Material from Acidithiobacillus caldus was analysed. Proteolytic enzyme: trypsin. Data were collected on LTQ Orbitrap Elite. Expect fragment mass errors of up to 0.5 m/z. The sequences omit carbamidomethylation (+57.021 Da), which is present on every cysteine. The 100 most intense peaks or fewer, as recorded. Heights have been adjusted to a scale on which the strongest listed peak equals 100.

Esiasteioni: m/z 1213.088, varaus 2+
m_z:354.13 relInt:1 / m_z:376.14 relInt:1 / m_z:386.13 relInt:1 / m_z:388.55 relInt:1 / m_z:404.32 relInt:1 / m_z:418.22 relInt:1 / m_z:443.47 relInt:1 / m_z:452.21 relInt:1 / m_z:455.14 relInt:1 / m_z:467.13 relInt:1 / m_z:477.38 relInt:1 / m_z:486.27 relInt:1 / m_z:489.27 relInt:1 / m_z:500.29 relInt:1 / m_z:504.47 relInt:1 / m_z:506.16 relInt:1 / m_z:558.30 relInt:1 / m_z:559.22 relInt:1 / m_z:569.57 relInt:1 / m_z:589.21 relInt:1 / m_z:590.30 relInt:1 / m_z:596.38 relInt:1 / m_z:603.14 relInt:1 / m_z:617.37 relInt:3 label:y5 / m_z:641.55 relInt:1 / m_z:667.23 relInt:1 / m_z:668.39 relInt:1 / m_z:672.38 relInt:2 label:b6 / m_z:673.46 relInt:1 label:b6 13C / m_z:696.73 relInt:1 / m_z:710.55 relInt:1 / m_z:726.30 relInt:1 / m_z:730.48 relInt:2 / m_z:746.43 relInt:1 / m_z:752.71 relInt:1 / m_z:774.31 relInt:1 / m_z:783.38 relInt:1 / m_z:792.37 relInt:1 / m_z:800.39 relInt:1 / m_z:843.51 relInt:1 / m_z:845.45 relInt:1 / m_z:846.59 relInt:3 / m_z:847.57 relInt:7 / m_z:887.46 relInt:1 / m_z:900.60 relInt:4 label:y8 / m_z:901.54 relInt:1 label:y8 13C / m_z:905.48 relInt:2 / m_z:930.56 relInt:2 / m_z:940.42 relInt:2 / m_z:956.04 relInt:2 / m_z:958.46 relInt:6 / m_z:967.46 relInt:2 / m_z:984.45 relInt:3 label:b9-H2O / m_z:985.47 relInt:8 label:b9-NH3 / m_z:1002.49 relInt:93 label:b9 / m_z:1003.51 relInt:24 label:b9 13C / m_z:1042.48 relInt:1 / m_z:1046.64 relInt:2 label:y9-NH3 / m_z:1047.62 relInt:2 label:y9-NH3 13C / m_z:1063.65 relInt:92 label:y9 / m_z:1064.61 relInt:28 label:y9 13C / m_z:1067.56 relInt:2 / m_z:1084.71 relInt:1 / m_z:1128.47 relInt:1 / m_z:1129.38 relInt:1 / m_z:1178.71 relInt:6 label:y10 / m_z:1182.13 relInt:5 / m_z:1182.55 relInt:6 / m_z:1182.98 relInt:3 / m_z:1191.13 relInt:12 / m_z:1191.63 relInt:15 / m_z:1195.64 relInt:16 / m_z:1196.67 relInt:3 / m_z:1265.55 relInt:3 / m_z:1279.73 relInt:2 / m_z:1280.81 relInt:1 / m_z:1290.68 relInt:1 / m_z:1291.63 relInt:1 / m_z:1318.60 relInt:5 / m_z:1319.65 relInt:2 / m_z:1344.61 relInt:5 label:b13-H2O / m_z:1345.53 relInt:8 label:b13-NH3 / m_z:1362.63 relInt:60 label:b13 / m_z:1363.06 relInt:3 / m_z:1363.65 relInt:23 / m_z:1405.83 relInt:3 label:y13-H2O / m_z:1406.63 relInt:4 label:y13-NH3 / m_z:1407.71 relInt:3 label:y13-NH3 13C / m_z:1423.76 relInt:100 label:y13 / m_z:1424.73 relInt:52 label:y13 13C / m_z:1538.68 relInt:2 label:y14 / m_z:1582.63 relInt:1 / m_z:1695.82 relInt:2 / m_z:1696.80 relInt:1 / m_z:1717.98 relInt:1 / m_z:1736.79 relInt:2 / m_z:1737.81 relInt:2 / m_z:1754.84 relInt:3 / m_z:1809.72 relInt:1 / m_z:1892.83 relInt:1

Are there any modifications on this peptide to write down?
No, nothing to report.

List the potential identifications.
- TQATNRNTDGSTDYGILQINSR 0.99

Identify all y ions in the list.
y5, y8, y9, y10, y13 and y14.

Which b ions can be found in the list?
b6, b9 and b13.

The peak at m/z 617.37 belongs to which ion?
It is y5 at m/z 617.37: the last 5 residues (QINSR), charge 1+.